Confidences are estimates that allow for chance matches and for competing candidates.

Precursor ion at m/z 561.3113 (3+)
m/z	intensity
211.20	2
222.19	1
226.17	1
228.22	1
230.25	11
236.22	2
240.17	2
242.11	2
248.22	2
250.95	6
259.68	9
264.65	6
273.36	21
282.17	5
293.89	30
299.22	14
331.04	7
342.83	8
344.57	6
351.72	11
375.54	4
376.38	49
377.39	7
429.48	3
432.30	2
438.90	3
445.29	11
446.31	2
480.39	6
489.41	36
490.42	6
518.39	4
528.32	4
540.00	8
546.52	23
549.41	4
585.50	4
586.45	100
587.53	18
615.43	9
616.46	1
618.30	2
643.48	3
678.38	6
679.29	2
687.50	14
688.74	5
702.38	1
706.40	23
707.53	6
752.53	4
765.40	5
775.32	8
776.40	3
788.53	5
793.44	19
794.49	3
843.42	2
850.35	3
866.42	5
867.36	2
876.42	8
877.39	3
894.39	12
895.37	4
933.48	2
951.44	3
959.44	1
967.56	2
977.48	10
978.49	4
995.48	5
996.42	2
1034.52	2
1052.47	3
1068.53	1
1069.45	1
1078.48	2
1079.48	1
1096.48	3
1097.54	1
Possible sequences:
1. [TMT6plex]-TNTC[Carbamidomethyl]STTTPLK[TMT6plex], confident, 99%
Modified residues: a TMT 6/10/11-plex tag on the N-terminus, carbamidomethylation on C4 and a TMT 6/10/11-plex tag on K11
Formula: C65[13C]8H126N16[15N]2O24S
Monoisotopic mass: 1680.9122 Da
Bond coverage: 7 of 10
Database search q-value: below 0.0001
Order not shown by the fragments: T1-C4
Assignments:
- 376.38: y1
- 489.41: y2
- 586.45: y3
- 293.89: y3 2+
- 687.50: y4
- 788.53: y5
- 706.40: b4
- 793.44: b5
- 894.39: b6
- 995.48: b7
- 1096.48: b8
- 528.32: b3-H2O
- 876.42: b6-H2O
- 977.48: b7-H2O
- 540.00: b8-H2O 2+
- 518.39: a3
- 678.38: a4
- 445.29: b2 or y6 2+
- 377.39: y1 13C
- 490.42: y2 13C
- 587.53: y3 13C
- 707.53: b4 13C
- 794.49: b5 13C
- 895.37: b6 13C
- 996.42: b7 13C
- 1097.54: b8 13C

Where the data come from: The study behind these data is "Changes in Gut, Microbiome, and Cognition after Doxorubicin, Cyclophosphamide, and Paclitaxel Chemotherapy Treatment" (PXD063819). Source species: Mus musculus. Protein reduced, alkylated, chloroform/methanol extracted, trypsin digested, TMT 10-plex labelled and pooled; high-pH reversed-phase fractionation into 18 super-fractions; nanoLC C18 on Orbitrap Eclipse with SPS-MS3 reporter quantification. Digestion of the proteins employed trypsin. The mass spectrometer used for acquisition was Orbitrap Eclipse. Low-resolution MS/MS; allow 0.5 m/z on fragment masses.